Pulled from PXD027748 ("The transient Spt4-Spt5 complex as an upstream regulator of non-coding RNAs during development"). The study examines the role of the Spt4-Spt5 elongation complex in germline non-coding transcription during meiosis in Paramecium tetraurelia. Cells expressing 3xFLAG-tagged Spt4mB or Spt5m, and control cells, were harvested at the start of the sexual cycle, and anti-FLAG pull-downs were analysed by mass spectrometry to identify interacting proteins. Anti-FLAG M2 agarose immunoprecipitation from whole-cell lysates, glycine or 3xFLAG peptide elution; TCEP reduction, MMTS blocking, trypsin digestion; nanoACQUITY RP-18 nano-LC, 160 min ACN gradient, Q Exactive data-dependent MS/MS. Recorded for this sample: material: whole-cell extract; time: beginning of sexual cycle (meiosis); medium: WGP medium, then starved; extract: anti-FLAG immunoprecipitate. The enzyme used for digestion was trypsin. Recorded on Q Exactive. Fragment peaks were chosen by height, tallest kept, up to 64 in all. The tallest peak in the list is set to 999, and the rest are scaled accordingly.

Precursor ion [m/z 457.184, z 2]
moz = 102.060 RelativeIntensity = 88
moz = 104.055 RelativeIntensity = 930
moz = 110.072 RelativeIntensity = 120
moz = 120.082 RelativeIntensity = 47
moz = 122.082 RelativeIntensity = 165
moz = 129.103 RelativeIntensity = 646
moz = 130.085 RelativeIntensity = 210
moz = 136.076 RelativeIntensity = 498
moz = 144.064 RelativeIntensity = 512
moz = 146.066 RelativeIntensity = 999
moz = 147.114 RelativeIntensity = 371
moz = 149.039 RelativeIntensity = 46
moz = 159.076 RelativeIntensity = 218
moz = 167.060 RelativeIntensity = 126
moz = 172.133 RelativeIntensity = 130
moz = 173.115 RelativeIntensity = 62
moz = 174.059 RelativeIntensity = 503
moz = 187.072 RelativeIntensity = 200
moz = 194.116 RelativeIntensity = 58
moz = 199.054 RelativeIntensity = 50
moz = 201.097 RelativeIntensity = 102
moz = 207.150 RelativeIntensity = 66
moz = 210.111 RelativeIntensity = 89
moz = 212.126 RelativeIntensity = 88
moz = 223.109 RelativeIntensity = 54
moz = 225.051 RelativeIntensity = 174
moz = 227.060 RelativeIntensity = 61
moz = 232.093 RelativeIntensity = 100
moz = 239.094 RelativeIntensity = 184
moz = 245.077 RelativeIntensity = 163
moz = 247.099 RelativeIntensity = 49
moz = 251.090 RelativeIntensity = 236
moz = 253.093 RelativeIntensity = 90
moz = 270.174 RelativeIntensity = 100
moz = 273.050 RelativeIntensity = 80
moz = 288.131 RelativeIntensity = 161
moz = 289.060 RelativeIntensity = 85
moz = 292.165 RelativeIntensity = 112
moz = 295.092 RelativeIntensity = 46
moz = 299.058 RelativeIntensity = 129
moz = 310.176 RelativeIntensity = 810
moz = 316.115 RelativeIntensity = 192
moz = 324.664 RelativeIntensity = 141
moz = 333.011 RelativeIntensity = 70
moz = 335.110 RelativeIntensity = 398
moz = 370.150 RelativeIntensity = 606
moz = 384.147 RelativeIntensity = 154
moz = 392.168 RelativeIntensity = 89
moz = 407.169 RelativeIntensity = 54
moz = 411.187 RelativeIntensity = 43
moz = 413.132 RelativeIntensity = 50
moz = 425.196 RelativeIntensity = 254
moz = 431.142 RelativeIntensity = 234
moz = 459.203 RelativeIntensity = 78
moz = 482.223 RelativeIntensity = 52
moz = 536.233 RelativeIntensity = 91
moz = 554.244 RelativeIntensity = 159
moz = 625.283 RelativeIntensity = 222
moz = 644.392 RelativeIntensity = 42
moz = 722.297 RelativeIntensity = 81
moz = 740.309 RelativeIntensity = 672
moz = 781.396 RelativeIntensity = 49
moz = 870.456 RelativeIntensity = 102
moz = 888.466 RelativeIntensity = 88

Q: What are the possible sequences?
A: (+42.01)-MDAEDYK - 99%

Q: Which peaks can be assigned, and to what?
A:
immonium M	104.055
y1-H2O	129.103
y1-NH3	130.085
immonium Y	136.076
a1	146.066
y1	147.114
internal DA-CO	159.076
b1	174.059
internal DA	187.072
internal ED	245.077
y2-H2O	292.165
y2	310.176
internal DAE	316.115
internal DAED	431.142
y4-H2O	536.233
y4	554.244
y5	625.283
y6-H2O	722.297
y6	740.309